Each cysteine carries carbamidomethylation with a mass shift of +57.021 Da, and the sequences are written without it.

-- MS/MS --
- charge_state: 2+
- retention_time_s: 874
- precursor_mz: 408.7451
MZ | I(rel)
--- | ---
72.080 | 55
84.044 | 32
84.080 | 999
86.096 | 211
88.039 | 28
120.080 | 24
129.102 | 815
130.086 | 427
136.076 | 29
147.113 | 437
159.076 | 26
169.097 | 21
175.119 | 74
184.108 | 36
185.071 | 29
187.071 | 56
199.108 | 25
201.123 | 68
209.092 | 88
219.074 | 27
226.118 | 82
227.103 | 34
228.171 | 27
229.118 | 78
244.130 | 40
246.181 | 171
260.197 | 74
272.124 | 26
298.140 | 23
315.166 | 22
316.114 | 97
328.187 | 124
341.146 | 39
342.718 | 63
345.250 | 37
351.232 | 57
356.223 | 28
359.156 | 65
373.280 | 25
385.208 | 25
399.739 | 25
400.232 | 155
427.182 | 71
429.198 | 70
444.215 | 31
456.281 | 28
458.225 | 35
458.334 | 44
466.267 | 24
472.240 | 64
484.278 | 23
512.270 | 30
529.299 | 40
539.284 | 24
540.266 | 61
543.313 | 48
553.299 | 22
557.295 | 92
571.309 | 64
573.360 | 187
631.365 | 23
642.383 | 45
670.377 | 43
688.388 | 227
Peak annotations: 84.044 = immonium E-H2O | 84.080 = immonium K-NH3 | 86.096 = immonium L/I | 129.102 = y1-H2O+ | 130.086 = y1-NH3+ | 147.113 = y1+ | 169.097 = b2-NH3+ | 260.197 = y2+ | 298.140 = b3-NH3+ | 315.166 = b3+ | 316.114 = internal-GEE | 373.280 = y3+ | 399.739 = prec-H2O++ | 400.232 = prec-NH3++ | 427.182 = b4-NH3+ | 429.198 = internal-GEEL | 529.299 = a5+ | 539.284 = b5-H2O+ | 540.266 = b5-NH3+ | 557.295 = b5+ | 631.365 = y5+ | 642.383 = a6+ | 670.377 = b6+ | 688.388 = y6+
Best candidate: KGEELLK 75%; KGEELIK 20%
Neutral mass: 815.476 Da
Likely also present: DKDLVVK [z=2] - 244.130 = b2+ | 246.181 = y2+ | 345.250 = y3+ | 359.156 = b3+ | 458.334 = y4+ | 472.240 = b4+ | 571.309 = b5+ | 573.360 = y5+

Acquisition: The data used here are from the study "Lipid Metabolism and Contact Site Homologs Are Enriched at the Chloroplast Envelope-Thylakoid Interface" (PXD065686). In terms of species, the sample is from Lathyrus oleraceus. Recorded for this sample: material: chloroplast membrane fraction; extract: sucrose gradient membrane fraction, in-gel tryptic digest. Enzyme used for proteolysis: trypsin. The instrument was Orbitrap Eclipse.